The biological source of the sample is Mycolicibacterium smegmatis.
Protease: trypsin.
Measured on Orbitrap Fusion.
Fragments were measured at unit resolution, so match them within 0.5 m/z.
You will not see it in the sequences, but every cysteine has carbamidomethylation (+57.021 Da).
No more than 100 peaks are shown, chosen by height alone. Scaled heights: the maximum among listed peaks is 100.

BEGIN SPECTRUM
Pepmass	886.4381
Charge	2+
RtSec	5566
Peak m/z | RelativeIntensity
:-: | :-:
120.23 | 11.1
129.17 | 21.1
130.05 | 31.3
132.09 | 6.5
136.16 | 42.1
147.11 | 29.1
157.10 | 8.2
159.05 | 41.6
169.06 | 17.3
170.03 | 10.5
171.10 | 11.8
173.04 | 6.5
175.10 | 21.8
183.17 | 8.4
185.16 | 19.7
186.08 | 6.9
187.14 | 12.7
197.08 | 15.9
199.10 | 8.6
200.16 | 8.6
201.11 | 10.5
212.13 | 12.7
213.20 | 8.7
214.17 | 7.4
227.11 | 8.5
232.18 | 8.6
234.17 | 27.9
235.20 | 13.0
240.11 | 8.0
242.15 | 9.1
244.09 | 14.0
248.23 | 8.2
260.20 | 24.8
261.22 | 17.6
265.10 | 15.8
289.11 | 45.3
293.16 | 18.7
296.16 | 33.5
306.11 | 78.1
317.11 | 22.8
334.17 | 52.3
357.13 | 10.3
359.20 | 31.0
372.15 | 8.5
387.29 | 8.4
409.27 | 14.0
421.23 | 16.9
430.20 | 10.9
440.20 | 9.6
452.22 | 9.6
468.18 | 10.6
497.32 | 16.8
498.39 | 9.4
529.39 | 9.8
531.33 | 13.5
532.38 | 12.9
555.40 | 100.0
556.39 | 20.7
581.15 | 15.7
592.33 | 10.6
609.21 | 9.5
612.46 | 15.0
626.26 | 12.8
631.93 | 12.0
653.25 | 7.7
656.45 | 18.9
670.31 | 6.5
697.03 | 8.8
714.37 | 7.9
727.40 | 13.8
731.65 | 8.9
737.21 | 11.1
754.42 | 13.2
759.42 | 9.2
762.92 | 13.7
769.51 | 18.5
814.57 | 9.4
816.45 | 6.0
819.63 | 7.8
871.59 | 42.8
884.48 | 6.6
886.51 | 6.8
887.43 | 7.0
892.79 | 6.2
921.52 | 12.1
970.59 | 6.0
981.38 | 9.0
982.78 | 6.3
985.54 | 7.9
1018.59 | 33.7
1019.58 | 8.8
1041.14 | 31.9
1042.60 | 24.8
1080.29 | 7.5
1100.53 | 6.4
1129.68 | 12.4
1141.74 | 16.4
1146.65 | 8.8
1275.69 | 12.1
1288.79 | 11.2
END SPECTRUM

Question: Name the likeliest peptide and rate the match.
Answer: WFYEQFGSGDPVVIK (prob. 0.99)

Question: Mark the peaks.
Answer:
F immonium	120.23
y(1)-H2O	129.17
y(1)-NH3	130.05
Y immonium	136.16
y(1)	147.11
y(2)	260.20
a(2)	306.11
b(2)	334.17
y(3)	359.20
b(3)	497.32
y(5)	555.40
y(5) iso1	556.39
b(4)	626.26
y(6)	670.31
y(7)	727.40
b(5)-NH3	737.21
b(5)	754.42
y(8)	814.57
y(9)	871.59
y(10)	1018.59
y(10) iso1	1019.58
y(11)	1146.65
y(12)	1275.69

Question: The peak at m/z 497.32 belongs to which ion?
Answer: The peak at m/z 497.32 is the ion b(3), which here means the first 3 residues (WFY), charge 1+.

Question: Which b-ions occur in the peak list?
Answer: b2, b3, b4 and b5.